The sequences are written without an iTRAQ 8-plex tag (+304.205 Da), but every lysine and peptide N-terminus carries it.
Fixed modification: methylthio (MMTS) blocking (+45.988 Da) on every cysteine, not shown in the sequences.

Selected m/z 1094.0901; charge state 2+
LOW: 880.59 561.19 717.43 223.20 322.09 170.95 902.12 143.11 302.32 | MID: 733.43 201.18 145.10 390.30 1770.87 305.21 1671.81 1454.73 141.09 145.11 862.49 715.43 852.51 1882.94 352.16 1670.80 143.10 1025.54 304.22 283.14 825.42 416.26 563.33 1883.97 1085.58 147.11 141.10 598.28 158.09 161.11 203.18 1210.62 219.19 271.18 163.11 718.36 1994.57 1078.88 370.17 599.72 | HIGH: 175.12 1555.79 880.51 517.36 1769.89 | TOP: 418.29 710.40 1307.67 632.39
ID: IVDTFPGQSIDFFGALR (confidence 75%); alternatively LVDTFPGQSIDFFGALR (confidence 25%)
The sequence fits with Ile and with Leu.
Precursor neutral mass: 2186.166 Da
Annotation (first sequence): 158.09 (y1-NH3); 175.12 (y1); 271.18 (y2-NH3); 283.14 (int(PGQ)); 305.21 (whole tag); 352.16 (int(FFG)); 370.17 (int(PGQS)); 390.30 (a1); 416.26 (y4); 418.29 (b1); 517.36 (b2); 563.33 (y5); 598.28 (int(PGQSID)); 632.39 (b3); 710.40 (y6); 715.43 (b4-H2O); 733.43 (b4); 825.42 (y7); 852.51 (a5); 862.49 (b5-H2O); 880.51 (b5); 1025.54 (y9); 1085.58 (precursor-NH3^2+); 1210.62 (y11); 1307.67 (y12); 1454.73 (y13); 1555.79 (y14); 1670.80 (y15); 1671.81 (y15 13C); 1769.89 (y16); 1882.94 (b15-NH3)

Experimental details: The biological material was derived from Triticum aestivum. Sample details: strain: near-isogenic line pair qDSI.4B.1-8; material: flag leaf; time: 7 days after anthesis; fraction: 8. Proteolytic enzyme: trypsin. The instrument in this experiment was Q Exactive HF.